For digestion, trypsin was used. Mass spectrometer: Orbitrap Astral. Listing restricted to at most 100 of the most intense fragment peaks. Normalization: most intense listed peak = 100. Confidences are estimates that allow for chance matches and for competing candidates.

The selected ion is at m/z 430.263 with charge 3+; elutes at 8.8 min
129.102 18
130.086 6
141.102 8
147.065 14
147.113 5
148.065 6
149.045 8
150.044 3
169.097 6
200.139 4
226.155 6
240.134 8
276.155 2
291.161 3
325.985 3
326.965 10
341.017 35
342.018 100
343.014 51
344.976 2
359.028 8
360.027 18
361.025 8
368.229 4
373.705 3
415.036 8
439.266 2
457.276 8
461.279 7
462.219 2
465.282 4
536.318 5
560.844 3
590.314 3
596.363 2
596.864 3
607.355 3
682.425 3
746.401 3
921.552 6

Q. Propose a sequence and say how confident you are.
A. PAAKPAAPKPAAAK [99%]

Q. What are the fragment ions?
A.
147.113: y(1)
457.276: y(5)
682.425: y(7)
921.552: y(10)
461.279: y(10)(2+)
560.844: y(12)(2+)
596.363: y(13)(2+)
169.097: b(2)
240.134: b(3)
368.229: b(4)
465.282: b(5)
536.318: b(6)
607.355: b(7)
129.102: y(1)-H2O
130.086: y(1)-NH3
200.139: y(2)-H2O
141.102: a(2)
596.864: y(13)(2+)+i

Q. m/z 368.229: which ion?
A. Ion: b(4). m/z: 368.229. Corresponds to the first 4 residues (PAAK), charge 1+.

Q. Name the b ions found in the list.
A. b2, b3, b4, b5, b6 and b7.